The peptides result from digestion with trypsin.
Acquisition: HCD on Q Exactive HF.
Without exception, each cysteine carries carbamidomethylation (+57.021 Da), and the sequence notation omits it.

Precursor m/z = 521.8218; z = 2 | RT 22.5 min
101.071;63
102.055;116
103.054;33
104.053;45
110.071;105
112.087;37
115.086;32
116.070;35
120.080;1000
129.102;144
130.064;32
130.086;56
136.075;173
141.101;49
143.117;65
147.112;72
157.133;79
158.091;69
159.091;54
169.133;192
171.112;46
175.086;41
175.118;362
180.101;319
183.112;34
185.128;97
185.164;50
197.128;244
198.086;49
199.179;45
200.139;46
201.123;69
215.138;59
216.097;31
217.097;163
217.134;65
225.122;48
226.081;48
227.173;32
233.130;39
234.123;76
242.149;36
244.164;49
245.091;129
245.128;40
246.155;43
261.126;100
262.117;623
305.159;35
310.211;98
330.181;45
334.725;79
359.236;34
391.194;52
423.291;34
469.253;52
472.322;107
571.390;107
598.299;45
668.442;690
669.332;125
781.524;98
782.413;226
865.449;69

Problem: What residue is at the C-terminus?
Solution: The residue is arginine (R).

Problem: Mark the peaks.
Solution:
  112.09 R-NH3 immonium
  120.08 F immonium
  157.13 int IA-CO
  158.09 y1-NH3+
  169.13 int PV-CO
  175.12 y1+
  185.13 int IA
  197.13 int PV
  199.18 int LI-CO
  227.17 int LI
  234.12 a2+
  245.09 b2-NH3+
  246.16 y2+
  262.12 b2+
  310.21 int LPV
  334.73 y6++
  359.24 y3+
  472.32 y4+
  571.39 y5+
  668.44 y6+
  781.52 y7+

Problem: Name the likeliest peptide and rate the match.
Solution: FNLPVLIAR, 0.99

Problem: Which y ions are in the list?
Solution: y1, y2, y3, y4, y5, y6 and y7.

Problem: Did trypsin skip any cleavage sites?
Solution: No.

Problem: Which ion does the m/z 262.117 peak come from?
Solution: The ion observed at m/z 262.117 is b2+. It represents the first 2 residues (FN), charge 1+.

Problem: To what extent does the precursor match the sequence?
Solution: The theoretical m/z is 521.8240, which gives an error of -4.3 ppm.